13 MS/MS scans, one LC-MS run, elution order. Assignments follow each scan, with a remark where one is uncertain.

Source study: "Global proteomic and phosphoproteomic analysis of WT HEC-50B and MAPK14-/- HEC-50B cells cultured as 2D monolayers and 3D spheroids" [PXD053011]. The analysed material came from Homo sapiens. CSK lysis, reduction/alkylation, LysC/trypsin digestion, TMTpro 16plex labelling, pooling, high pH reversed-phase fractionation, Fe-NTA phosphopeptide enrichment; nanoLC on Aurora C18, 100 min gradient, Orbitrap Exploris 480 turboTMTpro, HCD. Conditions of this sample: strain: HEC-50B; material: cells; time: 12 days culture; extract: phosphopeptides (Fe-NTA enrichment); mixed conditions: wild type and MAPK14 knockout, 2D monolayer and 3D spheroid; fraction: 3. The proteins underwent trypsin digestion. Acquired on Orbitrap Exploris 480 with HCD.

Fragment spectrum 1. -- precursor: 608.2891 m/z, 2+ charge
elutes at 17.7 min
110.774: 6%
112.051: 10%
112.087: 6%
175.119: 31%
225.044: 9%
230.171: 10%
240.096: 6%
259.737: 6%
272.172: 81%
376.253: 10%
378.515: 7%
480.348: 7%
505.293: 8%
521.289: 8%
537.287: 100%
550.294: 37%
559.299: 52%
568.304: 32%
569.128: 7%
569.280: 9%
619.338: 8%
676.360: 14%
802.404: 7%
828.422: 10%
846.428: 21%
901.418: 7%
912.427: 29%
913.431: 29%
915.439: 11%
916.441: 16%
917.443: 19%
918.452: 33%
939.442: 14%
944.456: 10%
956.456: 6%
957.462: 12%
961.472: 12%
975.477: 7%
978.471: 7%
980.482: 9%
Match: (+304.21)-AENGTS(+79.97)PR, 98%
Formula: C40[13C]7H80N13[15N]2O20P
Calculated monoisotopic mass: 1214.5617 Da
Matched intensity: 32%
Annotation: 175.119 y1 | 272.172 y2 | 376.253 b1 | 505.293 b2 | 619.338 b3 | 676.360 b4 | 846.428 b6-H3PO4 | 559.299 parent-H3PO4++ | 112.087 imm. R-NH3

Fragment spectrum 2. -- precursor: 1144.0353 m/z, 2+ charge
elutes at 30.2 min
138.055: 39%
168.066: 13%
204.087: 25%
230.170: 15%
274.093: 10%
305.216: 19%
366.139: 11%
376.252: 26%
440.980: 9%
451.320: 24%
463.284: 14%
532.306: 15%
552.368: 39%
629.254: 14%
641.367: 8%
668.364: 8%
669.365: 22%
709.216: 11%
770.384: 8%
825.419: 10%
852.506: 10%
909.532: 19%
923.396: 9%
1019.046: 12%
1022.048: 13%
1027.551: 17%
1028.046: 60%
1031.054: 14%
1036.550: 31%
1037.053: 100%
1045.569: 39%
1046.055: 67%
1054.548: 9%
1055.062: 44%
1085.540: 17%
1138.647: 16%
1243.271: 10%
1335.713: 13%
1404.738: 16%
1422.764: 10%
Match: (+304.21)-ASS(+79.97)HSS(+79.97)QTQGGGSVTK(+304.21), 80%; or (+304.21)-ASSHS(+79.97)S(+79.97)QTQGGGSVTK(+304.21), 5%; or (+304.21)-ASS(+79.97)HS(+79.97)SQTQGGGSVTK(+304.21), 5%
Annotation for the first candidate: 451.320 y1 | 552.368 y2 | 852.506 y6 | 909.532 y7 | 1138.647 y9 | 376.252 b1 | 463.284 b2 | 1335.713 y11-H3PO4 | 668.364 y11-H3PO4++ | 1422.764 y12-H3PO4 | 532.306 b3-H3PO4 | 669.365 b4-H3PO4 | 923.396 b6-H3PO4 | 305.216 cleaved tag

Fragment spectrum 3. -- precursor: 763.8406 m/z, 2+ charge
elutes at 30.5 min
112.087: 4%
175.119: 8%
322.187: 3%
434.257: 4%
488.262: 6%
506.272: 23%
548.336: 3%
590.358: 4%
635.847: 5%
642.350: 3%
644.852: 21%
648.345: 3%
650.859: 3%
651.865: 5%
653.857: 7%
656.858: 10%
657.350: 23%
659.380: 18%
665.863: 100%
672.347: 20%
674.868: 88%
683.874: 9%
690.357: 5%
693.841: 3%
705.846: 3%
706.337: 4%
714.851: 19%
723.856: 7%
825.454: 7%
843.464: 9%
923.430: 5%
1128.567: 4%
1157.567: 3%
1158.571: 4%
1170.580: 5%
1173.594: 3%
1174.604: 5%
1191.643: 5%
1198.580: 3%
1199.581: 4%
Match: (+304.21)-ERS(+79.97)PS(+79.97)PSFR, 95%
Formula: C53[13C]7H98N16[15N]2O24P2
Calculated monoisotopic mass: 1525.6652 Da
Matched intensity: 24%
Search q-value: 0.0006
Annotation: 175.119 y1 | 322.187 y2 | 506.272 y4 | 434.257 b1 | 590.358 b2 | 488.262 y4-H2O | 672.347 y6-H3PO4 | 659.380 b3-H3PO4 | 923.430 b5-H3PO4 | 714.851 parent-H3PO4++ | 112.087 imm. R-NH3

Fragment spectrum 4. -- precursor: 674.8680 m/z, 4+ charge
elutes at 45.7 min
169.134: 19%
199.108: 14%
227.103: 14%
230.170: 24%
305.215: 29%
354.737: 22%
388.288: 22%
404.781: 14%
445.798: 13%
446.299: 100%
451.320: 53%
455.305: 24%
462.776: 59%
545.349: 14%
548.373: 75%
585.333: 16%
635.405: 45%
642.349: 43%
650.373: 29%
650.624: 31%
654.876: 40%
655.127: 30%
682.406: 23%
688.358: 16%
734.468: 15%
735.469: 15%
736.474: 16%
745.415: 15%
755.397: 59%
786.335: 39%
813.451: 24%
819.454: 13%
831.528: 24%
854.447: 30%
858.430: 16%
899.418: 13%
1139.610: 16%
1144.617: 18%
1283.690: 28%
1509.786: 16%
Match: (+304.21)-AK(+304.21)T(+79.97)PTPEPFDSETRK(+304.21), 80%; or (+304.21)-AK(+304.21)TPT(+79.97)PEPFDSETRK(+304.21), 20%
Annotation for the first candidate: 451.320 y1 | 354.737 y3++ | 462.776 y5++ | 1283.690 y8 | 642.349 y8++ | 1509.786 y10 | 755.397 y10++ | 854.447 y12++ | 404.781 b2++ | 446.299 b3-H3PO4++ | 545.349 b5-H3PO4++ | 585.333 b5-H2O++ | 650.373 parent-H3PO4++++ | 199.108 int(PT) | 227.103 int(PE) | 305.215 cleaved tag | 650.624 parent-H3PO4++++ iso1

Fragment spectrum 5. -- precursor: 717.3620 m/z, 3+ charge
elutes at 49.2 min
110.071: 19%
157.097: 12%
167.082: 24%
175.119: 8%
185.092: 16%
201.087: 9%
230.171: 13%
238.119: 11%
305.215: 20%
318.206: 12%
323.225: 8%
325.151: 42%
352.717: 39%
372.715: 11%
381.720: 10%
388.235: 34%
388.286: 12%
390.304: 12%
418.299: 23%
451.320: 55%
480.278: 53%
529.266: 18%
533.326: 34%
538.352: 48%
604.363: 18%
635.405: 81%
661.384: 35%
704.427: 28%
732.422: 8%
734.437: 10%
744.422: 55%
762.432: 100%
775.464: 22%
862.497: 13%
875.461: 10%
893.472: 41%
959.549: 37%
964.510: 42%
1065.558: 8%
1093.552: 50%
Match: (+304.21)-IDAGTMAEPSAS(+79.97)PSK(+304.21), 99%
Formula: C76[13C]14H151N18[15N]4O33PS
Calculated monoisotopic mass: 2149.0623 Da
Matched intensity: 87%
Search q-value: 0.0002
Annotation: 451.320 y1 | 538.352 y2 | 635.405 y3 | 318.206 y3++ | 529.266 y7++ | 418.299 b1 | 533.326 b2 | 604.363 b3 | 661.384 b4 | 762.432 b5 | 893.472 b6 | 964.510 b7 | 1093.552 b8 | 704.427 y4-H3PO4 | 352.717 y4-H3PO4++ | 775.464 y5-H3PO4 | 388.235 y5-H3PO4++ | 862.497 y6-H3PO4 | 959.549 y7-H3PO4 | 480.278 y7-H3PO4++ | 744.422 b5-H2O | 875.461 b6-H2O | 390.304 a1 | 734.437 a5 | 1065.558 a8 | 157.097 int(PS-CO) | 167.082 int(PS-H2O) | 185.092 int(PS) | 201.087 int(AE) | 305.215 cleaved tag

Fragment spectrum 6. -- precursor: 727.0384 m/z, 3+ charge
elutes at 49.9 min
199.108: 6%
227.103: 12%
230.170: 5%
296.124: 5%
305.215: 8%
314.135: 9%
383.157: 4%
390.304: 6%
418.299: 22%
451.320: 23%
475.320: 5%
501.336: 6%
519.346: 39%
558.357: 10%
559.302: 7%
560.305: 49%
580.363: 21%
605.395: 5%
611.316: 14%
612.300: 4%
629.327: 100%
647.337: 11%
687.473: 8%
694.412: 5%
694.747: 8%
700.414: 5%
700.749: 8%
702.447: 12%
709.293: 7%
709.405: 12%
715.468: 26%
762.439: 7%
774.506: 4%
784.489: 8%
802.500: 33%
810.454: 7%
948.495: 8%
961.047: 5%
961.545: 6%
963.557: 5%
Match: (+304.21)-LTPVSPES(+79.97)SSTEEK(+304.21), 35%; or (+304.21)-LTPVSPESSS(+79.97)TEEK(+304.21), 30%; or (+304.21)-LTPVSPESS(+79.97)STEEK(+304.21), 30%
Annotation for the first candidate: 451.320 y1 | 580.363 y2 | 709.405 y3 | 810.454 y4 | 418.299 b1 | 519.346 b2 | 715.468 b4 | 802.500 b5 | 501.336 b2-H2O | 784.489 b5-H2O | 390.304 a1 | 687.473 a4 | 774.506 a5 | 296.124 int(SPE-H2O) | 314.135 int(SPE) | 305.215 cleaved tag

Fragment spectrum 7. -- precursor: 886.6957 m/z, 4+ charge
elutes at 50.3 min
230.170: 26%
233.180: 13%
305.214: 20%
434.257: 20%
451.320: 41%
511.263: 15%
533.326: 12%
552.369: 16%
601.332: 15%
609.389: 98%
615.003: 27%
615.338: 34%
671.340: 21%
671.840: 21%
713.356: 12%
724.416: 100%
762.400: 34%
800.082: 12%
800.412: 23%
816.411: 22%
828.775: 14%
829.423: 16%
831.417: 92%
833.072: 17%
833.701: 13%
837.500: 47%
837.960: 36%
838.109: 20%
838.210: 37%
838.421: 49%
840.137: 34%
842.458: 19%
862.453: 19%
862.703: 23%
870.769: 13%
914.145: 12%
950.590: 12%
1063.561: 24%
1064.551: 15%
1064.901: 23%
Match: (+304.21)-EVNDS(+79.97)PRAADK(+304.21)S(+79.97)PESQNLIDGTK(+304.21), 75%; or (+304.21)-EVNDS(+79.97)PRAADK(+304.21)SPES(+79.97)QNLIDGTK(+304.21), 25%
Annotation for the first candidate: 451.320 y1 | 552.369 y2 | 609.389 y3 | 724.416 y4 | 837.500 y5 | 950.590 y6 | 434.257 b1 | 533.326 b2 | 762.400 b4 | 831.417 b5-H3PO4 | 671.340 b10-H3PO4++ | 511.263 int(PRAAD) | 305.214 cleaved tag | 671.840 b10-H3PO4++ iso1

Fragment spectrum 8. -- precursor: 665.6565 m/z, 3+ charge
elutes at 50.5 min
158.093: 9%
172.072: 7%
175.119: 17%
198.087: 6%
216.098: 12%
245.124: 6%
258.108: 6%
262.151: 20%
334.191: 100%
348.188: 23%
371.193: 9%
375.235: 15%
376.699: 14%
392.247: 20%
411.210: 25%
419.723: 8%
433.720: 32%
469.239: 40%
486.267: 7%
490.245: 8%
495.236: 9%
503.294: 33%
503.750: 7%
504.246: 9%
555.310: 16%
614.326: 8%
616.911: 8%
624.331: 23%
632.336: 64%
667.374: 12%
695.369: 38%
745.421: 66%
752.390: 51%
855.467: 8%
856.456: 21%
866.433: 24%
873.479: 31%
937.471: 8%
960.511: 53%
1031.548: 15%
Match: (+304.21)-SYS(+79.97)AGNASQLEQLSR, 99%
Formula: C74[13C]7H133N22[15N]2O32P
Calculated monoisotopic mass: 1993.9431 Da
Matched intensity: 67%
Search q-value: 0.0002
Annotation: 175.119 y1 | 262.151 y2 | 375.235 y3 | 503.294 y4 | 632.336 y5 | 745.421 y6 | 873.479 y7 | 960.511 y8 | 1031.548 y9 | 392.247 b1 | 555.310 b2 | 158.093 y1-NH3 | 245.124 y2-NH3 | 486.267 y4-NH3 | 614.326 y5-H2O | 855.467 y7-H2O | 856.456 y7-NH3 | 624.331 b3-H3PO4 | 695.369 b4-H3PO4 | 752.390 b5-H3PO4 | 866.433 b6-H3PO4 | 937.471 b7-H3PO4 | 172.072 int(GN) | 198.087 int(SQ-H2O) | 216.098 int(SQ) | 258.108 int(EQ) | 371.193 int(QLE)

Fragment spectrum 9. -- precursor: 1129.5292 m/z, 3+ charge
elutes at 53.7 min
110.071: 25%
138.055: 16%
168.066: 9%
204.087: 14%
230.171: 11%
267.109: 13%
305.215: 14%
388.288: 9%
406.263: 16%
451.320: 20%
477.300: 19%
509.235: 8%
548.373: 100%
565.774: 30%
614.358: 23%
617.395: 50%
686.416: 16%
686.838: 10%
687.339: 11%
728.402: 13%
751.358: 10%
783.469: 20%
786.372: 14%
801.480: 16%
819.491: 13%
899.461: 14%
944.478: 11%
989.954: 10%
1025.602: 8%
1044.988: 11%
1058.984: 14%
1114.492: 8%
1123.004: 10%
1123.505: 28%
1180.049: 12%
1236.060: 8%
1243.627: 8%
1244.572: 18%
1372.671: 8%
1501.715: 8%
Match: (+304.21)-TAHNSEADLEESFNEHELEPS(+79.97)SPK(+304.21) at M+1, 90%
Formula: C129[13C]14H220N33[15N]4O55P
Calculated monoisotopic mass: 3384.5644 Da
Matched intensity: 71%
Annotation: 451.320 y1 | 548.373 y2 | 899.461 y5 | 406.263 b1 | 477.300 b2 | 614.358 b3 | 728.402 b4 | 944.478 b6 | 565.774 b8++ | 1243.627 b9 | 1372.671 b10 | 686.838 b10++ | 1501.715 b11 | 751.358 b11++ | 989.954 b15++ | 1123.004 b17++ | 617.395 y3-H2O | 801.480 y5-H3PO4 | 1114.492 b17-NH3++ | 267.109 int(EH) | 509.235 int(EHEL) | 110.071 imm. H | 305.215 cleaved tag | 687.339 b10++ iso1 | 1123.505 b17++ iso1

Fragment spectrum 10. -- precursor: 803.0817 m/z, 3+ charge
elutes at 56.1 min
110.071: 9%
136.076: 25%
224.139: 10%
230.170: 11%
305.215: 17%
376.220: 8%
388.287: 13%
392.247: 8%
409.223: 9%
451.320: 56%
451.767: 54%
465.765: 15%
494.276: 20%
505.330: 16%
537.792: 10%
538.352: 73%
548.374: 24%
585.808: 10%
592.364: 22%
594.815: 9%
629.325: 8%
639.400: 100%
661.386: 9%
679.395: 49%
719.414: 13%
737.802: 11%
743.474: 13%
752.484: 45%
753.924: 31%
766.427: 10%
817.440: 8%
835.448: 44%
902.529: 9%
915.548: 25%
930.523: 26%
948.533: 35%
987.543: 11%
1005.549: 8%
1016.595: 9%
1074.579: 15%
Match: (+304.21)-SLSSSS(+79.97)IGSNSTYLTSK(+304.21), 90%
Formula: C87[13C]14H170N21[15N]4O39P
Calculated monoisotopic mass: 2406.2176 Da
Matched intensity: 61%
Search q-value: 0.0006
Annotation: 451.320 y1 | 538.352 y2 | 639.400 y3 | 752.484 y4 | 915.548 y5 | 1016.595 y6 | 392.247 b1 | 505.330 b2 | 592.364 b3 | 679.395 b4 | 766.427 b5 | 661.386 b4-H2O | 835.448 b6-H3PO4 | 948.533 b7-H3PO4 | 1005.549 b8-H3PO4 | 136.076 imm. Y | 305.215 cleaved tag

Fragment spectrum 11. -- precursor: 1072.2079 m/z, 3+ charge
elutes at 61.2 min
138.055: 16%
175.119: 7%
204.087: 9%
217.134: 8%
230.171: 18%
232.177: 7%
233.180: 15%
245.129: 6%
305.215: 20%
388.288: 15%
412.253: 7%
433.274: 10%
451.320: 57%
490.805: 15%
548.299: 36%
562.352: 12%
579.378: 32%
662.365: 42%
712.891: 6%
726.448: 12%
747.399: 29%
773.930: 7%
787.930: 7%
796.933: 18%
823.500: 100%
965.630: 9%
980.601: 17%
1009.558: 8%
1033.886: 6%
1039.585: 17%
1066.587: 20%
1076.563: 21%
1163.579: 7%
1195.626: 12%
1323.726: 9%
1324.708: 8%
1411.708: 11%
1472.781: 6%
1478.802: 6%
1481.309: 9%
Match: (+304.21)-QDK(+304.21)PMDTS(+79.97)VLSEEGGEPFQK(+304.21), 90%; or (+304.21)-QDK(+304.21)PMDT(+79.97)SVLSEEGGEPFQK(+304.21), 5%
Formula: C118[13C]21H224N27[15N]6O48PS
Calculated monoisotopic mass: 3213.6086 Da
Matched intensity: 72%
Annotation for the first candidate: 451.320 y1 | 579.378 y2 | 726.448 y3 | 823.500 y4 | 412.253 y4++ | 1009.558 y6 | 1066.587 y7 | 1195.626 y8 | 1411.708 y10 | 433.274 b1 | 548.299 b2 | 980.601 b3 | 490.805 b3++ | 1323.726 b6 | 662.365 b6++ | 712.891 b7++ | 562.352 y2-NH3 | 747.399 b8-H3PO4++ | 796.933 b9-H3PO4++ | 217.134 int(PF-CO) | 245.129 int(PF) | 305.215 cleaved tag

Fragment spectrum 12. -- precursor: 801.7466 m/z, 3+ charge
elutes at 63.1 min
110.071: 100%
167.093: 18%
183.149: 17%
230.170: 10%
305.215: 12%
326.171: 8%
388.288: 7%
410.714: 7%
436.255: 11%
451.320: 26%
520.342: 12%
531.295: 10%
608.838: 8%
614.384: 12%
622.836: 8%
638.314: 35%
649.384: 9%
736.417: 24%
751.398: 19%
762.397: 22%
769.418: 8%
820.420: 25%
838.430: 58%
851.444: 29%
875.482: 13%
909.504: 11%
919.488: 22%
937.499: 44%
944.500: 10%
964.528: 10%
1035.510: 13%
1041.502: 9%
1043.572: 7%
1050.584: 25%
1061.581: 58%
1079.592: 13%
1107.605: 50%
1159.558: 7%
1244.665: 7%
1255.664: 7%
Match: (+304.21)-MSDLSVIGHPIDSES(+79.97)K(+304.21), 95%
Formula: C88[13C]14H170N21[15N]4O36PS
Calculated monoisotopic mass: 2402.2050 Da
Matched intensity: 78%
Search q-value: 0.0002
Annotation: 451.320 y1 | 1159.558 y7 | 436.255 b1 | 638.314 b3 | 751.398 b4 | 838.430 b5 | 937.499 b6 | 1050.584 b7 | 1107.605 b8 | 1244.665 b9 | 622.836 b9++ | 520.342 y2-H3PO4 | 649.384 y3-H3PO4 | 736.417 y4-H3PO4 | 851.444 y5-H3PO4 | 964.528 y6-H3PO4 | 1061.581 y7-H3PO4 | 531.295 y7-H3PO4++ | 1255.664 y9-H3PO4 | 820.420 b5-H2O | 919.488 b6-H2O | 909.504 a6 | 326.171 int(PID) | 110.071 imm. H | 305.215 cleaved tag

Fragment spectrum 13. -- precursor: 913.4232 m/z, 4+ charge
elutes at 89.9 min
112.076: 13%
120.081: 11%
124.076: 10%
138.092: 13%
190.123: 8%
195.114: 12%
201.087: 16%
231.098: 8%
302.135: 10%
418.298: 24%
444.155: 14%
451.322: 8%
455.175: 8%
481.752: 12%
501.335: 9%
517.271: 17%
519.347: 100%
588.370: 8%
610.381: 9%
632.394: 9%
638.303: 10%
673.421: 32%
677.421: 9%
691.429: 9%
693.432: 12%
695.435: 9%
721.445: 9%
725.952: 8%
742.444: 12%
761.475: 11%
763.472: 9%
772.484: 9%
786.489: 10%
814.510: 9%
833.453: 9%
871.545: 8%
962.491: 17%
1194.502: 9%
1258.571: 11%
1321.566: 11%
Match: (+304.21)-LTPGC(+57.02)EAEAETEAIC(+57.02)FFVQQFTDM(+15.99)EHNR, 60%
Annotation: 1321.566 y10 | 418.298 b1 | 519.347 b2 | 673.421 b4 | 833.453 b5 | 962.491 b6 | 638.303 y5-CH4SO | 501.335 b2-H2O | 302.135 int(AET) | 444.155 int(PGC(+57.02)E) | 455.175 int(C(+57.02)FF) | 120.081 imm. F